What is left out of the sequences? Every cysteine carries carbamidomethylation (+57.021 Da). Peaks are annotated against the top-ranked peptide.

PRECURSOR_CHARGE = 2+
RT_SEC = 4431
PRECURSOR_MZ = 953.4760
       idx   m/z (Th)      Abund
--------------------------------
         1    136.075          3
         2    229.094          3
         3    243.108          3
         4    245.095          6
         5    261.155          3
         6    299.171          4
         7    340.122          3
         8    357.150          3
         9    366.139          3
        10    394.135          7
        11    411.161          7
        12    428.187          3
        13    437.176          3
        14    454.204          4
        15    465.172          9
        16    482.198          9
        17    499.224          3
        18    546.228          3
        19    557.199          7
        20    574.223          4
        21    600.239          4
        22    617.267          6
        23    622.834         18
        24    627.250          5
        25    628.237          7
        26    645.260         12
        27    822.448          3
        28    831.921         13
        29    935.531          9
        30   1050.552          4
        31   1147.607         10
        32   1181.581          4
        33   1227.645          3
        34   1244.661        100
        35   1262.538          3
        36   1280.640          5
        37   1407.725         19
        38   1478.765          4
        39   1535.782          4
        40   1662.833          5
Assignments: y11 at 1244.661, y12 at 1407.725, y11++ at 622.834, b7-NH3 at 645.260, y10 at 1147.607, b6-NH3 at 482.198, y8 at 935.531, b5-NH3 at 411.161, y14 at 1535.782, y13 at 1478.765, y9 at 1050.552, y11-NH3 at 1227.645, y7 at 822.448, internal NGA at 243.108, b5 at 428.187, b6 at 499.224, internal ANNG at 357.150, imm. Y at 136.075, internal NN at 229.094
Best match: AANNGAYPPDLSYIVNAR
ID confidence: 0.90
Mods: none | Calculated mass: 1904.9381 Da | Precursor error: -0.3 ppm | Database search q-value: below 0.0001 | Protein match: Cytochrome c1 (A0A7M7TDP1) | Measured neutral mass: 1904.937 Da | Stretches of unproven order: A1-N4, S12-R18

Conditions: Sample organism: Nasonia vitripennis. Protease used: trypsin. MS instrument: Q Exactive HF.